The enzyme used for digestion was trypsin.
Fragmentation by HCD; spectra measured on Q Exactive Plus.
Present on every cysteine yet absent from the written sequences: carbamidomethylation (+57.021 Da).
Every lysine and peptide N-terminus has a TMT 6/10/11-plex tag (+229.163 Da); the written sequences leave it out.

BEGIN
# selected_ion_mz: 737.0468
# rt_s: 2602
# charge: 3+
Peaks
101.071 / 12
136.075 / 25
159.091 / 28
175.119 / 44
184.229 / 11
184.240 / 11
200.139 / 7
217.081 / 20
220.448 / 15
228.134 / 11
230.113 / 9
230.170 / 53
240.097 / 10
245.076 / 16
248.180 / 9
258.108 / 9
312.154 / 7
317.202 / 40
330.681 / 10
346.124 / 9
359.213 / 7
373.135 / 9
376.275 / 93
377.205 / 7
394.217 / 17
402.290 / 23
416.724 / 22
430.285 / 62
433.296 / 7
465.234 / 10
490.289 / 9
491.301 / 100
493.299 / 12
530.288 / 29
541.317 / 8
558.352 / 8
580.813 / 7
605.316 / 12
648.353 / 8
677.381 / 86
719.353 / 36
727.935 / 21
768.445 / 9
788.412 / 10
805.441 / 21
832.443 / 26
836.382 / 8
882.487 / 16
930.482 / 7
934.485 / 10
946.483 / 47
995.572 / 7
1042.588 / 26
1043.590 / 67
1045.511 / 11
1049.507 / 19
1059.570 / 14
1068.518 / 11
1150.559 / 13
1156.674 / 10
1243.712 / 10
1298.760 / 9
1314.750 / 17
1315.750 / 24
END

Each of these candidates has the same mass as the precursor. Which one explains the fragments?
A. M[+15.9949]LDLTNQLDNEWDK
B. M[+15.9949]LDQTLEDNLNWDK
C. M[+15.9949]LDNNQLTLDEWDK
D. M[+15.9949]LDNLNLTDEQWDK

Option D: M[+15.9949]LDNLNLTDEQWDK. The matched b and y ions number 6 for A, 6 for B, 7 for C and 14 for D.

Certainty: firm
Fragment annotation: 101.071 imm(Q) | 159.091 imm(W) | 200.139 int NL-28 | 217.081 int TD | 228.134 int NL | 230.113 int EQ-28 | 230.170 whole tag | 240.097 int EQ-18 | 245.076 int DE | 258.108 int EQ | 330.681 y3-17^2 | 346.124 int TDE | 373.135 int DEQ | 376.275 y1 | 377.205 b1 | 394.217 y4-18^2 | 490.289 b2 | 491.301 y2 | 541.317 b3-64 | 605.316 b3 | 677.381 y3 | 719.353 b4 | 768.445 b5-64 | 788.412 y4-17 | 805.441 y4 | 832.443 b5 | 882.487 b6-64 | 934.485 y5 | 946.483 b6 | 995.572 b7-64 | 1049.507 y6 | 1059.570 b7 | 1150.559 y7